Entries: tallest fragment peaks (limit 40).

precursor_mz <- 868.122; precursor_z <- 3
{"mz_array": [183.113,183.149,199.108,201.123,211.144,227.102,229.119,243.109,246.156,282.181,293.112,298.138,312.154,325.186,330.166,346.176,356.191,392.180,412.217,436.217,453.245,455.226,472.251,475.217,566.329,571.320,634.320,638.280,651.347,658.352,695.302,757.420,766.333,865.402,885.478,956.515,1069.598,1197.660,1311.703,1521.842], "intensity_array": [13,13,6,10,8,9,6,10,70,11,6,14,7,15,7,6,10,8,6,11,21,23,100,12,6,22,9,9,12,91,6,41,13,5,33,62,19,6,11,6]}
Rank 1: VTVEYYGAPTPINQLAQVSVPEAR (near certain)
Formula: C117H184N30O37 | Matched intensity: 90% | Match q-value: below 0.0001 | Measured neutral mass: 2601.344 Da | Stretches of unproven order: V1-T2, V3-T10, P11-I12, P21-E22, A23-R24
Fragment matches:
- 183.113: b2-H2O
- 183.149: PI-CO internal
- 199.108: PT internal
- 201.123: b2
- 211.144: PI internal
- 227.102: PE internal
- 229.119: VE internal
- 243.109: NQ internal
- 246.156: y2
- 282.181: b3-H2O
- 293.112: EY internal
- 298.138: PEA internal
- 312.154: TVE-H2O internal
- 325.186: PIN internal
- 330.166: TVE internal
- 356.191: INQ internal
- 392.180: VEY internal
- 453.245: PINQ internal
- 455.226: y4-NH3
- 472.251: y4
- 566.329: PINQL internal
- 571.320: y5
- 651.347: PTPINQ internal
- 658.352: y6
- 757.420: y7
- 865.402: b8-H2O
- 885.478: y8
- 956.515: y9
- 1069.598: y10
- 1197.660: y11
- 1311.703: y12
- 1521.842: y14

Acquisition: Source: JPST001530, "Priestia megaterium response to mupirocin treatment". Sample species: Priestia megaterium NBRC 15308 = ATCC 14581. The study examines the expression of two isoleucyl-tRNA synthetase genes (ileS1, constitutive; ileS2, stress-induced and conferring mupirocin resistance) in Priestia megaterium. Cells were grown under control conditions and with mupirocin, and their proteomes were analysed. Recorded for this sample: strain: NBRC 15308 (ATCC 14581). The protease used was trypsin. Recorded on Q Exactive.